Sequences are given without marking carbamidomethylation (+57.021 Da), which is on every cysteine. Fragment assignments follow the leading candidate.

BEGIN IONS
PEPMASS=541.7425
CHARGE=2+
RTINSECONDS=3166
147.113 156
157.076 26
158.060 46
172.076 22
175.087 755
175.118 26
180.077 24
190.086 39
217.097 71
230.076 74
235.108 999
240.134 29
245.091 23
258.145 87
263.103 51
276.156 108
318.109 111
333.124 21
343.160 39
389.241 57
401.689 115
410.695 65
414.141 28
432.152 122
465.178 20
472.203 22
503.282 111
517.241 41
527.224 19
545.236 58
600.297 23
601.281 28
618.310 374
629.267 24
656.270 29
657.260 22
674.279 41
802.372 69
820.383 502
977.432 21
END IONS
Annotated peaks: y1 = 147.113, y2 = 276.156, y3 = 389.241, y4 = 503.282, y5 = 618.310, y6 = 820.383, y6(2+) = 410.695, b2 = 263.103, b3 = 465.178, y2-H2O = 258.145, y5-H2O = 600.297, y5-NH3 = 601.281, y6-H2O = 802.372, y6-H2O(2+) = 401.689, b2-H2O = 245.091, a2 = 235.108, internal DN = 230.076, internal W(+15.99)D = 318.109, internal DNL = 343.160, internal W(+15.99)DN = 432.152, internal DNLE = 472.203, internal W(+15.99)DNL = 545.236
Proposed peptide: DFW(+15.99)DNLEK
Conf.: 90%
Mass error: -1.1 ppm; Share of listed intensity explained: 71%; Bonds covered: 6 of 7; Organism: Mus musculus; Precursor neutral mass: 1081.470 Da

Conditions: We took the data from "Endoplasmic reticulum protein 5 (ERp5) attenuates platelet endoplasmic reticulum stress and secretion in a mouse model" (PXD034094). organism=Mus musculus. Washed mouse platelets stimulated with thrombin (0.5 U/ml, 5 min); releasate and pellet lysed in SDC, reduced, alkylated, trypsin-digested, StageTip cleanup; nanoLC C18 50 cm, 70 min gradient, Orbitrap DDA top-20 HCD. Sample conditions: genotype: wild type; material: platelet releasate; treatment: thrombin 0.5 U/ml; time: 5 min; sex: male. The digestion used trypsin. Mass spectrometer Q Exactive HF, fragmentation HCD.